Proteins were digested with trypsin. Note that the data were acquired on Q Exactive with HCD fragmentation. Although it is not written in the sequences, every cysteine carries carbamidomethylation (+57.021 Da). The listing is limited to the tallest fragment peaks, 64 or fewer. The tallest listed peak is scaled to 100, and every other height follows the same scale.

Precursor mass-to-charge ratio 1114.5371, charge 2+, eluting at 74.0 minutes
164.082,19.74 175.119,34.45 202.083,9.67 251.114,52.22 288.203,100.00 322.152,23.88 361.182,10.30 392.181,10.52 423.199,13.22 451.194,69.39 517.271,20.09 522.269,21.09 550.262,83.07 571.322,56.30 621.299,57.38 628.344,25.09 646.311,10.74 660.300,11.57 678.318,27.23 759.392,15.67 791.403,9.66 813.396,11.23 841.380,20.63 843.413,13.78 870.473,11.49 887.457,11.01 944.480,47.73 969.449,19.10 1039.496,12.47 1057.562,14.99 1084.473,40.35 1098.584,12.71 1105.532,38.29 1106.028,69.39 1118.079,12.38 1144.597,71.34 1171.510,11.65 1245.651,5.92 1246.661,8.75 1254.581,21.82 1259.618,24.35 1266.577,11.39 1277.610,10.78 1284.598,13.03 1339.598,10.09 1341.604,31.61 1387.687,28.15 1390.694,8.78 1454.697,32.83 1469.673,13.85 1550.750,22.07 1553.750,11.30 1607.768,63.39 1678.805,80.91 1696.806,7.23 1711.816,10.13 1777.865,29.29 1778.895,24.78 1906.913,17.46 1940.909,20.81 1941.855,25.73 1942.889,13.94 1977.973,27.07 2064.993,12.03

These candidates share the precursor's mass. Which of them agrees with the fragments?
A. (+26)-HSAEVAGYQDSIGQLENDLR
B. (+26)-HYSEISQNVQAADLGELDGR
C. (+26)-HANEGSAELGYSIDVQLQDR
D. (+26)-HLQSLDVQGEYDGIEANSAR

Result: A, (+26)-HSAEVAGYQDSIGQLENDLR.

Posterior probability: 0.85
Peak annotations: 175.119 y1, 288.203 y2, 517.271 y4, 646.311 y5, 759.392 y6, 887.457 y7, 944.480 y8, 1057.562 y9, 1144.597 y10, 1259.618 y11, 1387.687 y12, 1550.750 y13, 1607.768 y14, 1678.805 y15, 1777.865 y16, 1906.913 y17, 1977.973 y18, 2064.993 y19, 164.082 b1, 251.114 b2, 322.152 b3, 451.194 b4, 550.262 b5, 621.299 b6, 678.318 b7, 841.380 b8, 969.449 b9, 1084.473 b10, 1171.510 b11, 1284.598 b12, 1341.604 b13, 1469.673 b14, 1711.816 b16, 660.300 b7-H2O, 1266.577 b12-H2O, 423.199 a4, 522.269 a5, 1105.532 precursor-H2O++, 1106.028 precursor-NH3++